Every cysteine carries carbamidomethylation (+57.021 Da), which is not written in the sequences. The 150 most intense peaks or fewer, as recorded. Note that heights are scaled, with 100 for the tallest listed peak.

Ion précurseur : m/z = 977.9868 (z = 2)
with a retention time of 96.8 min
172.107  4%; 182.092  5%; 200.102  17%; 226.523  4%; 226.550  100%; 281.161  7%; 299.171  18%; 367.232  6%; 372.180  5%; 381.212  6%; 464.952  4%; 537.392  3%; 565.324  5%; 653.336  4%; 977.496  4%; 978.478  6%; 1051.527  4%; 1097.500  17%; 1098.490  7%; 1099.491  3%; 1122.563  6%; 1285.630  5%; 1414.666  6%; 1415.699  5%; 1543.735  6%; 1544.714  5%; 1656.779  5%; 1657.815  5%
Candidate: QAVIEEYAEEIDALYAK
Posterior probability: 99%
Modified residues: none | Chemical formula: C88H135N19O31 | Share of listed intensity explained: 32% | Bond coverage: 8 of 16 | Measured neutral mass: 1953.959 Da
Peak labels:
172.107,a2+
182.092,b2-H2O+
200.102,b2+
281.161,b3-H2O+
299.171,b3+
381.212,y3+
565.324,y5+
1051.527,y9+
1122.563,y10+
1285.630,y11+
1414.666,y12+
1656.779,y14+

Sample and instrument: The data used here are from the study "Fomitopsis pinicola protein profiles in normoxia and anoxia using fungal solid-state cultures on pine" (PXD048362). Sample source (organism): Fomitopsis pinicola. Proteins were cut into peptides with trypsin. Spectra from Orbitrap Exploris 480.